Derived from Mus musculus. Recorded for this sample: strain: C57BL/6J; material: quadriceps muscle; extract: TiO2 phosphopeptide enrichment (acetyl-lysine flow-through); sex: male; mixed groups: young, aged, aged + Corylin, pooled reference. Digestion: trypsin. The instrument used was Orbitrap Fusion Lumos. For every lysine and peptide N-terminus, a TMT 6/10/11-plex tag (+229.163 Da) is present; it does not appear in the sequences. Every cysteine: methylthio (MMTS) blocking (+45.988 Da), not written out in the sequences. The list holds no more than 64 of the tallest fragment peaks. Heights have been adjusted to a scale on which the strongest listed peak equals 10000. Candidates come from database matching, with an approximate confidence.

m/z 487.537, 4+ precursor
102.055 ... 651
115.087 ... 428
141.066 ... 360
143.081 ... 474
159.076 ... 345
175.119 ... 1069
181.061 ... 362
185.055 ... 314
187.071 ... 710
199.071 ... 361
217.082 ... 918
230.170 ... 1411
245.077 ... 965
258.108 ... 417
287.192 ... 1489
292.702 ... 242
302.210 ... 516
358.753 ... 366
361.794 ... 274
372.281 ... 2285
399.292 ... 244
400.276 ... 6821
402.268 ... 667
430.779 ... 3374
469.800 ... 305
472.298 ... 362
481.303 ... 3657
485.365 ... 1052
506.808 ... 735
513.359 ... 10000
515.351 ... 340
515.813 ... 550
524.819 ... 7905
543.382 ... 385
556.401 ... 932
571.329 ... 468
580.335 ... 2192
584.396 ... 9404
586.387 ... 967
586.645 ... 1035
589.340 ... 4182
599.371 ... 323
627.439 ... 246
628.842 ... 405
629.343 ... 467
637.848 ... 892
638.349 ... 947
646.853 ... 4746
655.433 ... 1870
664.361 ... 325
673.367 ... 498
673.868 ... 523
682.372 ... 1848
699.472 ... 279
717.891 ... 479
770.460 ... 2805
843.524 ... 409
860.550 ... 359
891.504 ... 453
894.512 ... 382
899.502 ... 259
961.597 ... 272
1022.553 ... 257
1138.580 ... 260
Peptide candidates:
#1 GILAADESTGSIAKR [0.99]
Molecular formula: C78[13C]8H149N21[15N]2O27
Matched intensity: 92%
Backbone bonds with an ion: 13 of 14
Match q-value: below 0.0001
Neutral mass: 1946.119 Da
Order not shown by the fragments: A13-K14
Matched peaks:
ion	m/z
b3	513.359
b4	584.396
y8^2+	524.819
b2	400.276
y10^2+	646.853
y9^2+	589.340
y7^2+	481.303
y6^2+	430.779
b6	770.460
a2	372.281
y9-18^2+	580.335
b5	655.433
y11^2+	682.372
b1	287.192
whole tag	230.170
y1	175.119
a3	485.365
y3-17	586.387
int DE	245.077
y10-18^2+ isotope	638.349
a4	556.401
int ES	217.082
y10-18^2+	637.848
int AD	187.071
y5^2+	402.268
immonium E	102.055
y8-18^2+	515.813
y11-18^2+ isotope	673.868
y3^2+	302.210
y11-18^2+	673.367
y12^2+	717.891
int AA	143.081
int AA-28	115.087
int AAD	258.108
y6-17	843.524
y4^2+	358.753
y7-18^2+	472.298
int ES-18	199.071
int TG-18	141.066
y6	860.550
int TG	159.076
y2-17	515.351
y4-17	699.472
y7	961.597
b7	899.502
a5	627.439